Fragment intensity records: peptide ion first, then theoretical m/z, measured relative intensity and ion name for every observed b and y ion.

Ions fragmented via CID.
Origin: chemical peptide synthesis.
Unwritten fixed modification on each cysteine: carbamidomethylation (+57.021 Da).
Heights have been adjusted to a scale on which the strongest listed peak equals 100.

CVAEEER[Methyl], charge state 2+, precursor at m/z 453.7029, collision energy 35
(189.1346 11.00) y1
(260.1064 29.00) b2
(288.6348 3.00) y4++
(318.1772 12.00) y2
(324.1534 5.00) y5++
(331.1435 16.00) b3
(373.6876 2.00) y6++
(447.2198 58.01) y3
(460.1860 2.00) b4
(576.2624 27.00) y4
(589.2286 6.00) b5
(647.2995 100.00) y5
(718.2712 7.00) b6
(746.3679 1.00) y6

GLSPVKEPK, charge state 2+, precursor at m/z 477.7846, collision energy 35
(147.1128 2.00) y1
(171.1128 8.00) b2
(244.1656 33.01) y2
(258.1448 14.00) b3
(349.2158 40.99) y6++
(355.1976 5.00) b4
(373.2082 2.00) y3
(392.7318 100.00) y7++
(449.2738 2.00) y8++
(454.2660 7.00) b5
(501.3031 5.00) y4
(582.3610 4.00) b6
(600.3715 5.00) y5
(697.4243 54.98) y6
(711.4036 40.99) b7
(784.4564 18.01) y7
(808.4564 3.00) b8

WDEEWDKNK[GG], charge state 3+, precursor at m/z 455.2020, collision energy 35
(188.1030 1.00) y2++
(252.1505 4.00) y3++
(261.1557 9.00) y1
(302.1135 6.00) b2
(309.6639 6.00) y4++
(375.1987 8.00) y2
(402.7036 8.00) y5++
(431.1561 100.00) b3
(467.2249 1.00) y6++
(503.2936 8.00) y3
(531.7462 7.00) y7++
(552.2251 6.00) b8++
(560.1987 8.00) b4
(589.2596 10.00) y8++
(618.3206 9.00) y4
(804.3999 1.00) y5
(861.3050 2.00) b6

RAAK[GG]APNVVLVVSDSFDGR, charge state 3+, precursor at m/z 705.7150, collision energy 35
(232.1404 3.00) y2
(271.1639 2.00) b4++
(299.1826 2.00) b3
(347.1674 5.00) y3
(348.6510 1.00) y6++
(355.2088 2.00) b6++
(412.2303 4.00) b7++
(441.7012 4.00) y8++
(461.7645 11.00) b8++
(491.2354 3.00) y9++
(494.2358 11.00) y4
(511.2987 29.00) b9++
(541.3205 3.00) b4
(547.7775 4.00) y10++
(567.8408 60.99) b10++
(581.2678 15.00) y5
(597.3117 2.00) y11++
(612.3576 8.00) b5
(617.3749 75.98) b11++
(646.8459 3.00) y12++
(666.9092 100.00) b12++
(696.2947 42.99) y6
(710.4252 1.00) b13++
(752.3937 2.00) y14++
(767.9387 15.00) b14++
(783.3268 56.98) y7
(811.4547 22.00) b15++
(823.4533 3.00) b7
(882.3952 56.01) y8
(884.9888 9.00) b16++
(908.9813 32.01) y16++
(922.5217 5.00) b8
(942.5023 12.00) b17++
(944.4998 8.00) y17++
(971.0131 4.00) b18++
(980.0184 2.00) y18++
(981.4636 21.00) y9
(1021.5901 4.00) b9
(1094.5476 14.00) y10
(1134.6742 2.00) b10
(1193.6161 3.00) y11

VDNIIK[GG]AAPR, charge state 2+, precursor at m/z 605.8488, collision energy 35
(175.1190 3.00) y1
(215.1026 3.00) b2
(272.1717 72.02) y2
(329.1456 21.00) b3
(343.2088 54.98) y3
(385.2376 13.00) y6++
(414.2459 85.99) y4
(434.7480 4.00) b7++
(441.7796 7.00) y7++
(442.2296 27.00) b4
(470.2665 2.00) b8++
(498.8011 46.00) y8++
(518.7929 4.00) b9++
(555.3137 30.00) b5
(556.3146 18.01) y9++
(656.3839 62.99) y5
(769.4679 100.00) y6
(797.4516 25.00) b6
(868.4887 28.00) b7
(882.5519 13.00) y7
(939.5258 62.01) b8
(996.5949 3.00) y8
(1036.5786 5.00) b9

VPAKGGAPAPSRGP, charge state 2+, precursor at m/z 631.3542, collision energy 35
(197.1284 3.00) b2
(268.1656 5.00) b3
(396.2605 14.00) b4
(416.2252 1.00) y4
(453.2820 6.00) b5
(497.7751 30.00) y11++
(510.3035 4.00) b6
(513.2780 17.00) y5
(533.2936 11.00) y12++
(545.3118 9.00) b12++
(573.8226 8.00) b13++
(581.3406 93.02) b7
(584.3151 3.00) y6
(678.3933 1.00) b8
(681.3679 100.00) y7
(749.4304 11.00) b9
(752.4050 9.00) y8
(809.4265 20.00) y9
(866.4479 87.99) y10
(994.5428 7.00) y11
(1065.5800 11.00) y12

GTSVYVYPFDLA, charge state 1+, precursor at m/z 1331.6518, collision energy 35
(562.2871 72.02) y5
(607.3086 4.00) b6
(725.3505 100.00) y6
(770.3719 18.99) b7
(824.4189 13.00) y7
(867.4247 2.00) b8
(987.4822 15.00) y8
(1014.4931 12.00) b9
(1086.5507 2.00) y9
(1129.5200 12.00) b10
(1173.5826 2.00) y10
(1242.6041 64.01) b11
(1274.6304 3.00) y11

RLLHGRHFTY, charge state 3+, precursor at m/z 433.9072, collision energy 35
(182.0812 26.04) y1
(260.6714 8.34) b4++
(270.1924 1.04) b2
(283.1288 15.63) y2
(284.1317 2.08) y4++
(289.1821 3.12) b5++
(362.1823 11.46) y5++
(367.2326 100.00) b6++
(383.2765 13.54) b3
(390.6930 12.50) y6++
(435.7621 5.21) b7++
(459.2225 5.21) y7++
(509.2963 37.51) b8++
(515.7645 1.04) y8++
(520.3354 8.34) b4
(559.8201 43.74) b9++
(567.2562 1.04) y4
(572.3065 1.04) y9++
(577.3569 4.17) b5
(723.3573 3.12) y5
(733.4580 3.12) b6
(780.3787 6.25) y6

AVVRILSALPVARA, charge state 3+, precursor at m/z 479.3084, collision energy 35
(257.1608 35.01) y5++
(313.7029 3.00) y6++
(317.1932 4.00) y3
(326.7289 1.00) b6++
(392.7374 1.00) y8++
(405.7634 18.01) b8++
(416.2616 5.00) y4
(462.3055 75.98) b9++
(510.8318 2.00) b10++
(513.3143 100.00) y5
(560.3661 1.00) b11++
(626.3984 2.00) y6
(633.4062 6.00) y12++
(652.4504 2.00) b6
(673.9352 1.00) b13++
(697.4355 1.00) y7
(784.4676 1.00) y8
(810.5196 27.00) b8
(923.6036 12.00) b9

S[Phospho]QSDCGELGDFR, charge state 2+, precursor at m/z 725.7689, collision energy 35
(296.0642 18.99) b2
(322.1874 75.98) y2
(368.6848 2.00) y6++
(383.0963 14.00) b3
(397.1956 3.00) y7++
(437.2143 25.00) y3
(477.2109 6.00) y8++
(494.2358 100.00) y4
(498.1232 18.01) b4
(534.7244 2.00) y9++
(578.2404 20.00) y10++
(607.3198 72.02) y5
(642.2697 5.00) y11++
(658.1538 16.00) b5
(715.1753 3.00) b6
(736.3624 17.00) y6
(793.3839 48.00) y7
(844.2179 16.00) b7
(953.4146 50.98) y8
(957.3019 8.00) b8
(1014.3234 1.00) b9
(1068.4415 17.00) y9
(1129.3503 18.01) b10
(1155.4735 42.99) y10
(1276.4188 10.00) b11

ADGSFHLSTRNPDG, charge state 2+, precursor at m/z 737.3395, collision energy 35
(288.1190 8.00) y3
(402.1619 4.00) y4
(478.1932 2.00) b5
(498.7465 11.00) y9++
(536.7621 3.00) b10++
(558.2631 7.00) y5
(572.2807 8.00) y10++
(593.7836 13.00) b11++
(615.2521 20.00) b6
(615.7968 8.00) y11++
(642.3100 9.00) b12++
(644.3074 100.00) y12++
(659.3107 12.00) y6
(699.8235 74.02) b13++
(701.8209 8.00) y13++
(728.3362 37.99) b7
(746.3428 42.99) y7
(815.3682 8.00) b8
(859.4268 34.01) y8
(916.4159 3.00) b9
(996.4857 18.01) y9
(1072.5171 8.00) b10
(1143.5542 2.00) y10
(1186.5599 15.00) b11

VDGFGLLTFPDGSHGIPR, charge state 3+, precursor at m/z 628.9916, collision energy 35
(215.1026 3.00) b2
(272.1717 7.00) y2
(290.1717 1.00) y5++
(362.1985 7.00) y7++
(385.2558 1.00) y3
(419.1925 6.00) b4
(442.2773 3.00) y4
(468.2383 26.00) y9++
(476.2140 3.00) b5
(541.7725 48.00) y10++
(589.2980 18.01) b6
(592.2964 100.00) y11++
(648.8384 66.99) y12++
(702.3821 13.00) b7
(705.3804 18.01) y13++
(723.3896 3.00) y7
(733.8912 77.98) y14++
(803.4298 5.00) b8
(807.4254 9.00) y15++
(835.9361 45.00) y16++
(893.4496 17.00) y17++
(935.4694 8.00) y9
(950.4982 3.00) b9
(1082.5377 1.00) y10
(1162.5779 2.00) b11

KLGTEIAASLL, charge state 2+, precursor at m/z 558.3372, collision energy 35
(242.1863 3.33) b2
(245.1860 21.67) y2
(332.2180 16.66) y3
(400.2554 11.66) b4
(403.2551 11.66) y4
(436.2478 18.33) b9++
(474.2922 38.33) y5
(492.7899 100.00) b10++
(529.2980 15.00) b5
(587.3763 8.33) y6
(642.3821 25.00) b6
(713.4192 23.33) b7
(716.4189 1.67) y7
(784.4564 48.34) b8
(871.4883 56.69) b9
(874.4880 3.33) y9
(984.5724 45.00) b10